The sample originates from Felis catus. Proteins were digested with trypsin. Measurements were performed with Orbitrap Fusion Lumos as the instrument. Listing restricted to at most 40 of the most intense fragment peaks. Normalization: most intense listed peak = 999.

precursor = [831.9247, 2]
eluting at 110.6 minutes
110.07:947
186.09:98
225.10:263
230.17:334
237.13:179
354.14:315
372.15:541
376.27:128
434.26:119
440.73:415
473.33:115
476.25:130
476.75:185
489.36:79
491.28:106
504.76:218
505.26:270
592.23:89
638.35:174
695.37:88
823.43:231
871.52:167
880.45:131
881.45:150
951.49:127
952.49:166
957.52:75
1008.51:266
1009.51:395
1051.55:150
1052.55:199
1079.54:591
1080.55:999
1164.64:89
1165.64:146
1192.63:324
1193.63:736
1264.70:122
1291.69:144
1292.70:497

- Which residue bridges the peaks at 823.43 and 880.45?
  The separation is 57.02, consistent with glycine (G) at residue mass 57.02.

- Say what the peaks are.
  y3 +HSE	372.15
b2 +[TMT6plex]-GF	434.26
b3 +G	491.28
b4 +F	638.35
b5 +G	695.37
b6 +Q	823.43
b7 +G	880.45
b8 +A	951.49
b9 +G	1008.51
b10 +A	1079.54
b11 +L	1192.63
b12 +V	1291.69
y3-H2O	354.14
a10	1051.55
a11	1164.64
GAG internal	186.09
imm(H)	110.07
tag ion	230.17

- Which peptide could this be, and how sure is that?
  1. [TMT6plex]-GFGFGQGAGALVHSE, 99%

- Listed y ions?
  y3.

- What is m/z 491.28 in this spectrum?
  m/z 491.28: b3, the first 3 residues (GFG), charge 1+.

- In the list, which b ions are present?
  b2, b3, b4, b5, b6, b7, b8, b9, b10, b11 and b12.

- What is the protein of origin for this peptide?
  Cysteine and glycine-rich protein 1 (CSRP1, A0ABI7W8H2), residues 233 to 247.